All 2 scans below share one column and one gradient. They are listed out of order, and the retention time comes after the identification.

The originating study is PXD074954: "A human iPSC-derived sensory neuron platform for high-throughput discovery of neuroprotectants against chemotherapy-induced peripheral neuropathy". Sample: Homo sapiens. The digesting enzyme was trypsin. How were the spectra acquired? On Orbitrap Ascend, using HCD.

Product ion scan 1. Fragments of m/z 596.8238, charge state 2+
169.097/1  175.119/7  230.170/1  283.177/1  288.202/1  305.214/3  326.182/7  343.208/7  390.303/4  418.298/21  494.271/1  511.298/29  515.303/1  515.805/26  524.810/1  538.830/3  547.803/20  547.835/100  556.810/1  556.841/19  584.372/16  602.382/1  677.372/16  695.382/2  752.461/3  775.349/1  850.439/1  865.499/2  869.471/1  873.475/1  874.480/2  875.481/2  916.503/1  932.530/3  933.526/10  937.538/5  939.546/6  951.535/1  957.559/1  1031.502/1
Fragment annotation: 169.097 (PA internal) | 175.119 (y1) | 305.214 (tag ion) | 326.182 (y3-NH3) | 343.208 (y3) | 390.303 (a1) | 418.298 (b1) | 494.271 (y5-NH3) | 511.298 (y5) | 547.835 (precursor-H3PO4²⁺) | 584.372 (b3-H3PO4) | 677.372 (y7-H3PO4) | 752.461 (b5-H3PO4) | 775.349 (y7) | 850.439 (b5)
Best match: [TMTpro]-LPS[Phospho]PAPAR
Probability correct: 98%
RT (min): 46.8

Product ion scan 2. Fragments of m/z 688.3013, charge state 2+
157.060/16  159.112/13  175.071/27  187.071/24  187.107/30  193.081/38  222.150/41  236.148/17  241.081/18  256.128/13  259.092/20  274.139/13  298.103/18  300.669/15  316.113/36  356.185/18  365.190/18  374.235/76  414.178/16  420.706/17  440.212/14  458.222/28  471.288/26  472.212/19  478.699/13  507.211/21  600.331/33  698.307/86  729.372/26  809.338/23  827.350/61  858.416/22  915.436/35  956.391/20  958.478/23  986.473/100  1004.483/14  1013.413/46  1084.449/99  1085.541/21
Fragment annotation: 159.112 (VS-CO internal) | 175.071 (y2-H2O) | 187.071 (EG internal) | 187.107 (VS internal) | 193.081 (y2) | 241.081 (EE-H2O internal) | 259.092 (EE internal) | 274.139 (y3-H2O) | 298.103 (EEG-H2O internal) | 316.113 (EEG internal) | 471.288 (b2-H3PO4) | 472.212 (b1) | 600.331 (b3-H3PO4) | 698.307 (b3) | 729.372 (b4-H3PO4) | 809.338 (b4-H2O) | 827.350 (b4) | 858.416 (b5-H3PO4) | 915.436 (b6-H3PO4) | 956.391 (b5) | 986.473 (b7-H3PO4) | 1013.413 (b6) | 1084.449 (b7) | 1085.541 (b8-H3PO4)
Best match: [TMTpro]-S[Phospho]PEEEGAVSS
Probability correct: 99%
RT (min): 29.9